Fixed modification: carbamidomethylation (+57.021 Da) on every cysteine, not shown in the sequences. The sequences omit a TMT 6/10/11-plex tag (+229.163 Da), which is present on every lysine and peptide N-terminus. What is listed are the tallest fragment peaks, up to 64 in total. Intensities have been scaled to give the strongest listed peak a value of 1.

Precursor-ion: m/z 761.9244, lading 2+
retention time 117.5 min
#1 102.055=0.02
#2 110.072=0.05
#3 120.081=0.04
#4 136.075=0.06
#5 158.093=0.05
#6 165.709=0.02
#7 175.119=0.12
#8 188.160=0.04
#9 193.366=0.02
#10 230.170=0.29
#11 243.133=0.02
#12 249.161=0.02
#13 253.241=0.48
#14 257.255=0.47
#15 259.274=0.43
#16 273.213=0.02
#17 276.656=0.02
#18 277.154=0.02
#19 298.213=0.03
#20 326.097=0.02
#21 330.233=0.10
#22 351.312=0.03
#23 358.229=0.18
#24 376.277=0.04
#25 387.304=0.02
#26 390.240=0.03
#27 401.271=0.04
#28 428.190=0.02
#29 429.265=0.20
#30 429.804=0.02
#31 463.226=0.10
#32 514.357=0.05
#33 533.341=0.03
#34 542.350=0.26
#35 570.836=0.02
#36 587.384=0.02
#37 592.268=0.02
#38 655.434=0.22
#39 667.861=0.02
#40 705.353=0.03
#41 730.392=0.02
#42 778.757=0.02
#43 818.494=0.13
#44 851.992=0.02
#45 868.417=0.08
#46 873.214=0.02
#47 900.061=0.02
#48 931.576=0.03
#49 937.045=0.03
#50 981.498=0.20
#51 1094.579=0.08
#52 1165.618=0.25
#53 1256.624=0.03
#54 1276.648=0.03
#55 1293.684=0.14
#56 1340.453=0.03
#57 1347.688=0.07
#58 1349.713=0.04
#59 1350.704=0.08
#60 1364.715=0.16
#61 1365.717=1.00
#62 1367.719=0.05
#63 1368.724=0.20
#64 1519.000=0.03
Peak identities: y1 +R 175.119, y5 463.226, y6 +E 592.268, y7 +L 705.353, y8 +Y 868.417, y9 +I 981.498, y10 +I 1094.579, y11 +A 1165.618, b1 +Q 358.229, b2 +A 429.265, b3 +I 542.350, b4 +I 655.434, b5 +Y 818.494, b6 +L 931.576, y1-NH3 158.093, a1 330.233, a2 401.271, a3 514.357, internal-AII 298.213, internal-IIY 390.240, imm(E) 102.055, imm(Y) 136.075, intact tag 230.170
Sequence: QAIIYLEGGSSR
Match confidence: 0.99
PTMs: only the fixed ones; Elemental formula: C64[13C]4H112N17[15N]O21; Monoisotopic mass: 1521.8354 Da; Intensity explained: 40%; Bonds covered: 8 of 11; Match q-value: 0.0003; Taxon: Mytilus galloprovincialis; Precursor neutral mass: 1521.834 Da; Residues whose order the peaks leave open: G8-S11

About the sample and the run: The sample was sourced from Mytilus galloprovincialis. Enzyme used for proteolysis: trypsin. Instrument for these spectra: LTQ Orbitrap Elite.